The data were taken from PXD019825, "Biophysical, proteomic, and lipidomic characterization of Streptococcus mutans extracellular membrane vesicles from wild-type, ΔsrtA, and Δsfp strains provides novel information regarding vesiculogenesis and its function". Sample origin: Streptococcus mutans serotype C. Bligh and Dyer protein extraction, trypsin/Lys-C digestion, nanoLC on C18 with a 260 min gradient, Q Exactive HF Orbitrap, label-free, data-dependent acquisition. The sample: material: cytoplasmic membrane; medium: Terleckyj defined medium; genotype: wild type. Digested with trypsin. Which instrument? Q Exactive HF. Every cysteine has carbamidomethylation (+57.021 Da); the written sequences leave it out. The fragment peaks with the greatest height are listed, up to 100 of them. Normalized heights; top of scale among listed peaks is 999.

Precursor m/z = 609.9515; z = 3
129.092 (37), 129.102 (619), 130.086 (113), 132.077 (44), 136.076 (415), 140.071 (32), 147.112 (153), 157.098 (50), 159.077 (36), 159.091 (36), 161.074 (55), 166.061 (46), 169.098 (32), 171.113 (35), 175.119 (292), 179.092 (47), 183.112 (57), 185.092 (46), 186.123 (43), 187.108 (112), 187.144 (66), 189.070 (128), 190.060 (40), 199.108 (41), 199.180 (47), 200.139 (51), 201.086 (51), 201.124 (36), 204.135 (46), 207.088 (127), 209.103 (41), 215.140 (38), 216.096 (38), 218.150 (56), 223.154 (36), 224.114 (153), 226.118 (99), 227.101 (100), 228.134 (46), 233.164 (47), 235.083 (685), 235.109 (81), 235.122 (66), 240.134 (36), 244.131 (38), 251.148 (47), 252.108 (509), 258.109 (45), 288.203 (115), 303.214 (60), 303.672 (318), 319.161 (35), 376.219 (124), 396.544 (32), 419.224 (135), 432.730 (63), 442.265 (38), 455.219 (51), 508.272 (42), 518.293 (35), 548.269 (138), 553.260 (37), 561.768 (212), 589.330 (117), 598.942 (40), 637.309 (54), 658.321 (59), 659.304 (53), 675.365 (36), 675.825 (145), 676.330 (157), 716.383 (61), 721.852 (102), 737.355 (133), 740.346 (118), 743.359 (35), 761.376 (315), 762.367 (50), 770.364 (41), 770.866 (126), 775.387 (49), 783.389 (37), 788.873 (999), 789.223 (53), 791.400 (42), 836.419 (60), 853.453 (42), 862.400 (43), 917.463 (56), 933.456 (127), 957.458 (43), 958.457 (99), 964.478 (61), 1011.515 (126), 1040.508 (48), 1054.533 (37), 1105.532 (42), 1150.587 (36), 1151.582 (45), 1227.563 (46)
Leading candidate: NHPELDEEAREWFR
Probability: 99%
Monoisotopic mass: 1826.8336 Da; Precursor error: -0.5 ppm; Cleavages seen: 8 of 13; From protein: Arginine--tRNA ligase (argS, Q8DRW2); Protein positions: 202-215; Species: Streptococcus mutans; Observed mass: 1826.833 Da
Peak labels: 159.091 [imm. W], 175.119 [y1], 224.114 [a2], 235.083 [b2-NH3], 252.108 [b2], 319.161 [y4++], 432.730 [y6++], 508.272 [y3], 553.260 [y8-NH3++], 561.768 [y8++], 637.309 [y4], 675.825 [y10++], 676.330 [y10++ iso1], 740.346 [y11++], 788.873 [y12++]
Further peaks fit a co-eluting peptide: VDKIVLNMGVGDAVSNAK/3 at m/z 610.66, with 147.112 [y1], 218.150 [y2], 419.224 [y4], 518.293 [y5], 589.330 [y6], 761.376 [y8], 917.463 [y10]